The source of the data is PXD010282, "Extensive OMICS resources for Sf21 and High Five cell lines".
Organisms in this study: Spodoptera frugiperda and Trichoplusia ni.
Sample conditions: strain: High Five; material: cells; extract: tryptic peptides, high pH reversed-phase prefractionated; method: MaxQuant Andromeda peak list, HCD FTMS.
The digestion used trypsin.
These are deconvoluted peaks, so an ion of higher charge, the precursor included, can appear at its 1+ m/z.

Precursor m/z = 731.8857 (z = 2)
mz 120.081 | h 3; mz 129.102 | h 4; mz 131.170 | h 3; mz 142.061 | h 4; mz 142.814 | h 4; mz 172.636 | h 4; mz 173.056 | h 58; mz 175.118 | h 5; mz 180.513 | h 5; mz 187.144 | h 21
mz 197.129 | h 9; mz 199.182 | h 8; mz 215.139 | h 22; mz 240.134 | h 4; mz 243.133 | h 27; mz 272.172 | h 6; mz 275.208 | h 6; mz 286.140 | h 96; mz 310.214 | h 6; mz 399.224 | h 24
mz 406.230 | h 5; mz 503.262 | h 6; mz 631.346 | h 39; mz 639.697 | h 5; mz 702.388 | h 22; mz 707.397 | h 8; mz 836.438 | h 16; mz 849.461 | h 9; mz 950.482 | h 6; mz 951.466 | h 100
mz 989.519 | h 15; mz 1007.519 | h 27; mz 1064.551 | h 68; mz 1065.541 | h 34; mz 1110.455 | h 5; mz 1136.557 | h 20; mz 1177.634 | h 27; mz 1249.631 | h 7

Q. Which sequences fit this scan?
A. [Carbamyl]-ELLIDETTTEKK
Reliability: good

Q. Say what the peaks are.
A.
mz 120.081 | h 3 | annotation ?; mz 129.102 | h 4 | annotation y(1)-H2O+; mz 131.170 | h 3 | annotation ?; mz 142.061 | h 4 | annotation ?; mz 142.814 | h 4 | annotation ?; mz 172.636 | h 4 | annotation ?; mz 173.056 | h 58 | annotation b(1)+; mz 175.118 | h 5 | annotation ?; mz 180.513 | h 5 | annotation ?; mz 187.144 | h 21 | annotation ?
mz 197.129 | h 9 | annotation ?; mz 199.182 | h 8 | annotation ?; mz 215.139 | h 22 | annotation ?; mz 240.134 | h 4 | annotation ?; mz 243.133 | h 27 | annotation ?; mz 272.172 | h 6 | annotation ?; mz 275.208 | h 6 | annotation y(2)+; mz 286.140 | h 96 | annotation b(2)+; mz 310.214 | h 6 | annotation ?; mz 399.224 | h 24 | annotation b(3)+
mz 406.230 | h 5 | annotation ?; mz 503.262 | h 6 | annotation ?; mz 631.346 | h 39 | annotation ?; mz 639.697 | h 5 | annotation ?; mz 702.388 | h 22 | annotation ?; mz 707.397 | h 8 | annotation y(6)+; mz 836.438 | h 16 | annotation y(7)+; mz 849.461 | h 9 | annotation ?; mz 950.482 | h 6 | annotation ?; mz 951.466 | h 100 | annotation y(8)+
mz 989.519 | h 15 | annotation ?; mz 1007.519 | h 27 | annotation ?; mz 1064.551 | h 68 | annotation y(9)+; mz 1065.541 | h 34 | annotation ?; mz 1110.455 | h 5 | annotation ?; mz 1136.557 | h 20 | annotation ?; mz 1177.634 | h 27 | annotation y(10)+; mz 1249.631 | h 7 | annotation ?

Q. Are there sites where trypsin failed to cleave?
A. Cleavage was missed after K11, for a total of 1.

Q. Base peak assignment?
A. m/z 951.466 is due to y(8)+, that is, the last 8 residues (DETTTEKK), charge 1+.